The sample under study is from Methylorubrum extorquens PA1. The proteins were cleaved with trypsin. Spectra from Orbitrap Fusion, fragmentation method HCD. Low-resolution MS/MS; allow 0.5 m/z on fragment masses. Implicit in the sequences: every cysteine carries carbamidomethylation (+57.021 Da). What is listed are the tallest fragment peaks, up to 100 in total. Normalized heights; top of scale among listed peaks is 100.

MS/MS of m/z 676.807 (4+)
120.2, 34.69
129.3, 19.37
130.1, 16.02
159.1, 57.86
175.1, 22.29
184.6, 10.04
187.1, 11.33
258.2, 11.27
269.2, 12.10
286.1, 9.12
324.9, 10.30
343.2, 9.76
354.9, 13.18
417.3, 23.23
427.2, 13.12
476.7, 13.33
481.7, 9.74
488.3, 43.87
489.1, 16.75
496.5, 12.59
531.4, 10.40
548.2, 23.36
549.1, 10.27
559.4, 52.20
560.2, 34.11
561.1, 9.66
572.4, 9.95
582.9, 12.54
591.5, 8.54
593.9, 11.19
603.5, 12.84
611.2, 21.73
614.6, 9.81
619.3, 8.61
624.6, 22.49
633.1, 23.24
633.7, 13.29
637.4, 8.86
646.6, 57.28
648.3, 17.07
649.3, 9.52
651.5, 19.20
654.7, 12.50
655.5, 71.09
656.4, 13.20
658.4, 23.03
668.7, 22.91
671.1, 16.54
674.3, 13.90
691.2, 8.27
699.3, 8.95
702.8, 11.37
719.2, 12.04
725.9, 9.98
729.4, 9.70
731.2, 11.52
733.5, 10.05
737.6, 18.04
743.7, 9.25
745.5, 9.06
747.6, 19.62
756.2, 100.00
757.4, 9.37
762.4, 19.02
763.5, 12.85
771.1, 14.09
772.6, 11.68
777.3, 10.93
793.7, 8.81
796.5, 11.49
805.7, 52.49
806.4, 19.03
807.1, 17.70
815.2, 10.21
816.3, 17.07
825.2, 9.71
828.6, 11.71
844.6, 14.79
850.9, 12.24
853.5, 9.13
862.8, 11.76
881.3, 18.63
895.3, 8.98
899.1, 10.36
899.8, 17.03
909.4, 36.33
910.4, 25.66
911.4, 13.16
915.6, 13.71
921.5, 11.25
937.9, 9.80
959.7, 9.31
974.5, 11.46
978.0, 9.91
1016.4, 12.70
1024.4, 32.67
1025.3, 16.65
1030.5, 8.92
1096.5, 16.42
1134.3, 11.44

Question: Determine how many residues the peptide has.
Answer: 24 residues in total.

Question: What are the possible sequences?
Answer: MHCDFAFWVGGTHENAGEVAALER, probability 99%

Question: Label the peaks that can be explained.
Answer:
ion	m/z
imm. F	120.2
imm. W	159.1
y1	175.1
b2	269.2
y3	417.3
y4	488.3
y4 iso1	489.1
y5	559.4
y6	658.4
b5	691.2
y15^2	756.2
b6	762.4
y16^2	805.7
y8	844.6
b7	909.4
b7 iso1	910.4
y9	915.6
b17^2	959.7

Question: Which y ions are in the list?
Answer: y1, y3, y4, y5, y6, y8, y9, y15 and y16.

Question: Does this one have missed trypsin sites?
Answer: No.

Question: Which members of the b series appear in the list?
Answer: b2, b5, b6, b7 and b17.